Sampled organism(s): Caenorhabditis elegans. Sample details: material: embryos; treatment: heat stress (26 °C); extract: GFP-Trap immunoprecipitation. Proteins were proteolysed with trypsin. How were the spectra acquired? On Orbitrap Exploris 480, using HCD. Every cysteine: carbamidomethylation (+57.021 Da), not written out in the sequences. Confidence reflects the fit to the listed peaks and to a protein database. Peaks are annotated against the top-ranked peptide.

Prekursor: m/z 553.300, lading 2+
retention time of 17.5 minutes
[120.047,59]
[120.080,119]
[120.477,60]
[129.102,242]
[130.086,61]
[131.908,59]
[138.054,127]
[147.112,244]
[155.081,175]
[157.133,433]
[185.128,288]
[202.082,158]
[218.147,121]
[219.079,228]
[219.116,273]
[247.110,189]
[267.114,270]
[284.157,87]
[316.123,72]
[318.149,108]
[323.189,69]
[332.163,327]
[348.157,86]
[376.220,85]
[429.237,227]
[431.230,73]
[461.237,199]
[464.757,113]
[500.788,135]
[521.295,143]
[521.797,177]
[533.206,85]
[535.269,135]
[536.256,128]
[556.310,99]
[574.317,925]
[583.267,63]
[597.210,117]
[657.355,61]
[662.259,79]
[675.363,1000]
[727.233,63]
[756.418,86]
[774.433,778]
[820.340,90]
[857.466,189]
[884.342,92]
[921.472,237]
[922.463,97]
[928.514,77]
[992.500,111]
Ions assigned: y1-H2O 129.102; y1-NH3 130.086; y1 147.112; a2 157.133; b2 185.128; y2 218.147; AM[+15.9949] internal 219.079; M[+15.9949]V-CO internal 219.116; M[+15.9949]V internal 247.110; AM[+15.9949]V internal 318.149; b3 332.163; M[+15.9949]VT internal 348.157; y4 376.220; y9-CH4SO 2+ 429.237; b4 431.230; y9 2+ 461.237; precursor-CH4SO 2+ 521.295; precursor-CH4SO 2+ isotope 521.797; y6-H2O 556.310; y6 574.317; y7-H2O 657.355; y7 675.363; y8-H2O 756.418; y8 774.433; y9-CH4SO 857.466; y9 921.472; y10 992.500
Matches:
#1 LAM[+15.9949]VTPTGTAK | 99%
PTMs: oxidation on M3
Elemental formula: C47H84N12O16S
Share of listed intensity explained: 73%
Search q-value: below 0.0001
Protein match: U4/U6 small nuclear ribonucleoprotein Prp3 (prp-3, Q21486)
Residues: 303-313
Organism: Caenorhabditis elegans